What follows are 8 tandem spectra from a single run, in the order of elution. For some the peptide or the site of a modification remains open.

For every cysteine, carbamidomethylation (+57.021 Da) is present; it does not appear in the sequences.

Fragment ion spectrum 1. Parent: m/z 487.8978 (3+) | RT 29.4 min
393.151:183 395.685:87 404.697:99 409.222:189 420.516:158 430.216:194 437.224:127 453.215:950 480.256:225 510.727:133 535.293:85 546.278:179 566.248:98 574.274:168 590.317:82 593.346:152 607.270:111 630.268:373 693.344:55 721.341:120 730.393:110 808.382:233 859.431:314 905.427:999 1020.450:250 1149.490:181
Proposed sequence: LAQEDPS[Formyl]FHFSR (0.80) or LAQEDPSFHFS[Formyl]R (0.05) or none of these (0.15)
Too few site-determining ions to place the modification firmly.
Labelled peaks, taking the likeliest candidate:
  395.685 y6-H2O++
  404.697 y6++
  409.222 y3
  453.215 y7++
  510.727 y8++
  546.278 y4
  566.248 y9-H2O++
  630.268 y10-H2O++
  693.344 y5
  808.382 y6
  905.427 y7
  1020.450 y8
  1149.490 y9

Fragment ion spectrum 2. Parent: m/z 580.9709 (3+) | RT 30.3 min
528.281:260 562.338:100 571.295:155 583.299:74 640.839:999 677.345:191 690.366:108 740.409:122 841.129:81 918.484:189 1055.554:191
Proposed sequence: FDVVPQHIQN[Deamidated]QLSSK (0.80) or none of these (0.20)
Labelled peaks:
  528.281 y9++
  583.299 y10-H2O++
  640.839 y11++
  677.345 y6
  690.366 y12++
  918.484 y8
  1055.554 y9

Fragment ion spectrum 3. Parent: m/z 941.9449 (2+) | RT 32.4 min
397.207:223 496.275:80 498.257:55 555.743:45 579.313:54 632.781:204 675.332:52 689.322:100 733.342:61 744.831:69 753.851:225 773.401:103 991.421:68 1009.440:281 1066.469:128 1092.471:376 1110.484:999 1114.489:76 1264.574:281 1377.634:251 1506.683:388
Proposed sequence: TPGHPENFETPGIEVTTG (0.90)
PTMs: none; Termini: one end was not made by the enzyme
Labelled peaks:
  397.207 int(PGIE)
  496.275 int(PGIEV)
  555.743 b10++
  632.781 b12++
  689.322 b13++
  744.831 b14-H2O++
  753.851 b14++
  773.401 y8
  991.421 b9-H2O
  1009.440 b9
  1092.471 b10-H2O
  1110.484 b10
  1264.574 b12
  1377.634 b13
  1506.683 b14

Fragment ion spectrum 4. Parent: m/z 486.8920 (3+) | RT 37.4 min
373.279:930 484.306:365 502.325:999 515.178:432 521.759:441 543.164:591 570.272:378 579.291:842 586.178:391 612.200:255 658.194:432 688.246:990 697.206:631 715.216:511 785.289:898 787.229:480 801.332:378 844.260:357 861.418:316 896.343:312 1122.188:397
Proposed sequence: GDEPYEELEILK and an aluminium ion in place of three protons (+23.958 Da), position not fixed by the fragments (0.40) or none of these (0.60)
Labelled peaks:
  373.279 y3
  502.325 y4
  586.178 b5
  697.206 b6-H2O
  715.216 b6
  844.260 b7

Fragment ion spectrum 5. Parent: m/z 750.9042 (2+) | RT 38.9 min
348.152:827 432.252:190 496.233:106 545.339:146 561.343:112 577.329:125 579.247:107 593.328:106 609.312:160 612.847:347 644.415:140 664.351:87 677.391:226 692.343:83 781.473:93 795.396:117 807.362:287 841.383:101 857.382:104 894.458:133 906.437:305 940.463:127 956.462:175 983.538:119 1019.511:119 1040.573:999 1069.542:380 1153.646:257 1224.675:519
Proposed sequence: FEALGW[Oxidation]HVIWVK (0.75) or none of these (0.25)
Labelled peaks:
  348.152 b3
  432.252 y3
  545.339 y4
  577.329 y9++
  612.847 y10++
  644.415 y5
  781.473 y6
  857.382 b7
  956.462 b8
  983.538 y7
  1040.573 y8
  1069.542 b9
  1153.646 y9
  1224.675 y10

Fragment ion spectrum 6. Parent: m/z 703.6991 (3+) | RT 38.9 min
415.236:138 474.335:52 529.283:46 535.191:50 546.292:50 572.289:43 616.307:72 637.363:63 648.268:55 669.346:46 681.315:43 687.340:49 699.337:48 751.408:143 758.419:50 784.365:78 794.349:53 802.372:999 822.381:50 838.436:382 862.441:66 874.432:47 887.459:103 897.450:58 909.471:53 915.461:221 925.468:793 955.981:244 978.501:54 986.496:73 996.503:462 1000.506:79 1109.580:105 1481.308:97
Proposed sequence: VVPGFLGGSADLASSNM[Dioxidation]TLLK (0.40) or none of these (0.60)
Labelled peaks:
  415.236 int(PGFL)
  474.335 y4
  546.292 y10-H2O++
  637.363 y5
  751.408 y6
  838.436 y7
  925.468 y8
  955.981 y19++
  978.501 y9-H2O
  996.503 y9
  1000.506 b11
  1109.580 y10

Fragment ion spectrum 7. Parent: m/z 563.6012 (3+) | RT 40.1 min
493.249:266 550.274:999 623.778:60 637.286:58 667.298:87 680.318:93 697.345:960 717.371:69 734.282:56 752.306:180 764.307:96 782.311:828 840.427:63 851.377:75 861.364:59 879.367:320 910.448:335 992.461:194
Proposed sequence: IVLDSDDPLFGGFNR + an aluminium ion in place of three protons (+23.958 Da) (site open) (0.40) or none of these (0.60)
Labelled peaks:
  493.249 y4
  550.274 y5
  667.298 b6
  680.318 y6-NH3
  697.345 y6
  764.307 b7-H2O
  782.311 b7
  851.377 a8
  861.364 b8-H2O
  879.367 b8
  992.461 b9

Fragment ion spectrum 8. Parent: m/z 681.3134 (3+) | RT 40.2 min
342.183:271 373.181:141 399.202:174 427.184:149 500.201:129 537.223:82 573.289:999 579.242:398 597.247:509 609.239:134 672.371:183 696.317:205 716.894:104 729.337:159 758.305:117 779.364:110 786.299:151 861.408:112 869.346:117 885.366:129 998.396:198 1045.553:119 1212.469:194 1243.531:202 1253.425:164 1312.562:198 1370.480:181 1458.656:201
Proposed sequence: NNLGWPYEPFQVPDDVK and an aluminium ion in place of three protons (+23.958 Da), position not fixed by the fragments (0.40) or none of these (0.60)
Labelled peaks:
  342.183 b3
  399.202 b4
  500.201 y4
  579.242 y5-H2O
  597.247 y5
  696.317 y6
  729.337 y12++

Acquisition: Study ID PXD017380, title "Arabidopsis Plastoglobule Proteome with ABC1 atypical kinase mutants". Organism: Arabidopsis thaliana. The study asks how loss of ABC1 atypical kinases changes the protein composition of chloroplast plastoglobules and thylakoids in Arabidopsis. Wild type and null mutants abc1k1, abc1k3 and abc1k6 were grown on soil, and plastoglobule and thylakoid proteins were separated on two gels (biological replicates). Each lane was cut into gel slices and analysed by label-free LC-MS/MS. The sample: strain: Col-0; time: 2.5 weeks growth; medium: soil, 16 hour photoperiod. The peptides result from digestion with trypsin. Instrument = Q Exactive.